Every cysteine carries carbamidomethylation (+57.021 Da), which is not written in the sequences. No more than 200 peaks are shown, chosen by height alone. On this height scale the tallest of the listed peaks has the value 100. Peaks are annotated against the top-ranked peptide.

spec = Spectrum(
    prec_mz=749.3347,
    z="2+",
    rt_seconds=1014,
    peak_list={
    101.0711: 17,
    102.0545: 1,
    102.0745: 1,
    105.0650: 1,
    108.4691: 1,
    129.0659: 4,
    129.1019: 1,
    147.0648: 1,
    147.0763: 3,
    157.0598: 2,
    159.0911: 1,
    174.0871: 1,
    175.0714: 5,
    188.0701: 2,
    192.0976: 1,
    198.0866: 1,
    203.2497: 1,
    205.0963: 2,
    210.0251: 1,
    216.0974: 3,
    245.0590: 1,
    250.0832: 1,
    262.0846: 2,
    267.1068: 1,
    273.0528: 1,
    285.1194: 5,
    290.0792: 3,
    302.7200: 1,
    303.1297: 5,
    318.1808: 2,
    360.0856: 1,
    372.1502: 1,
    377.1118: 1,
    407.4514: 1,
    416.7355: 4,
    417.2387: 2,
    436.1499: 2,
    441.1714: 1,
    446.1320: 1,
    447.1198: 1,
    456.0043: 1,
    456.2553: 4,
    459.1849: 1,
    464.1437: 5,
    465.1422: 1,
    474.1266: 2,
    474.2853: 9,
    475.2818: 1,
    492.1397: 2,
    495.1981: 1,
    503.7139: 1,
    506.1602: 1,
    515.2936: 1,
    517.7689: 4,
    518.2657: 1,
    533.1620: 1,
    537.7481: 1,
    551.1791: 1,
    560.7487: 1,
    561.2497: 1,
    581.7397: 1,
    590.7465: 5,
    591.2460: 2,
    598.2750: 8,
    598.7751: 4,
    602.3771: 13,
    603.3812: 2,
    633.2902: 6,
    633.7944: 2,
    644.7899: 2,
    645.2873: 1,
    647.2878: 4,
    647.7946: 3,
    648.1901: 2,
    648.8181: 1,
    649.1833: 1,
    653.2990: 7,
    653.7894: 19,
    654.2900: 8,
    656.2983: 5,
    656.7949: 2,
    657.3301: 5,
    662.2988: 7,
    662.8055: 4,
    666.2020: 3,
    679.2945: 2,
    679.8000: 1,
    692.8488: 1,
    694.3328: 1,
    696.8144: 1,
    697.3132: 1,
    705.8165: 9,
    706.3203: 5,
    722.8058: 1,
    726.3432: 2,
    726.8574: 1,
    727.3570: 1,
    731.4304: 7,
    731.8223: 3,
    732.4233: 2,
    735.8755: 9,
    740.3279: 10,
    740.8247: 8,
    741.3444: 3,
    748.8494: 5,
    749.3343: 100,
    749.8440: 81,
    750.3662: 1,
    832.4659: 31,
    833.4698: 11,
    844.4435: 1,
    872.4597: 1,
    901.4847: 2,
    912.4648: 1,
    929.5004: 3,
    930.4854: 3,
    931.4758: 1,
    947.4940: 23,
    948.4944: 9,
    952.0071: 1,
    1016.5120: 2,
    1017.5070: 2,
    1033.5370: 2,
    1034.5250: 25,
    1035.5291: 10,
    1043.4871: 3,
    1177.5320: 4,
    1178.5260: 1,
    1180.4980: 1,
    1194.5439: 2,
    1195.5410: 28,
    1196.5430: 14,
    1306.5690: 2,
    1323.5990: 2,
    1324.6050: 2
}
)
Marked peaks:
- precursor++, 749.3343
- y6, 832.4659
- y8, 1034.5250
- y7, 947.4940
- y10-NH3++, 653.7894
- y4, 602.3771
- y6 isotope, 833.4698
- y8 isotope, 1035.5291
- precursor-H2O++, 740.3279
- y3, 474.2853
- y11++, 705.8165
- y7 isotope, 948.4944
- precursor-H2O++ isotope, 740.8247
- y10-NH3++ isotope, 654.2900
- y10++, 662.2988
- y10-H2O++, 653.2990
- y5, 731.4304
- b4, 464.1437
- b10++, 590.7465
- y11++ isotope, 706.3203
- b2, 175.0714
- b11++, 647.2878
- y10++ isotope, 662.8055
- y8++, 517.7689
- y6++, 416.7355
- y9-NH3, 1177.5320
- a2, 147.0763
- internal-Q(deam)C, 290.0792
- b11++ isotope, 647.7946
- b6, 666.2020
- y10, 1323.5990
- y4 isotope, 603.3812
- y1, 205.0963
- b2-H2O, 157.0598
- y10-NH3, 1306.5690
- y10 isotope, 1324.6050
- a4, 436.1499
- y2, 318.1808
- y6++ isotope, 417.2387
- internal-Q(deam)C-CO, 262.0846
- b6-H2O, 648.1901
- y8-H2O, 1016.5120
- b10++ isotope, 591.2460
- internal-Q(deam)CSN(deam), 492.1397
- y8-H2O isotope, 1017.5070
- y9, 1194.5439
- b10, 1180.4980
- y8++ isotope, 518.2657
- y9-NH3 isotope, 1178.5260
- y11-H2O++, 696.8144
- y11-H2O++ isotope, 697.3132
- Imm-W, 159.0911
- b4-NH3, 447.1198
- b5, 551.1791
- b5-H2O, 533.1620
- b4-H2O, 446.1320
- b6-NH3, 649.1833
- b10-H2O++, 581.7397
- internal-SQ(deam)C, 377.1118
- internal-TEKR, 515.2936
- Imm-E, 102.0545
Candidates, best first:
#1 SSQ(deam)CSN(deam)TEKRLW | probable, 95%
Modified residues: deamidation on Q3 and deamidation on N6 | Calculated monoisotopic mass: 1496.6566 Da | Matched intensity: 60% | Bonds covered: 11 of 11

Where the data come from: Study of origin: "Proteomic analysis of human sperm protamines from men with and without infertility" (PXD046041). Organism(s): Homo sapiens. Sample details: material: sperm; extract: acid-extracted protamines, gel bands of protamine 1 and 2. Protein digestion was performed with chymotrypsin. The mass spectrometer was Orbitrap Fusion Lumos.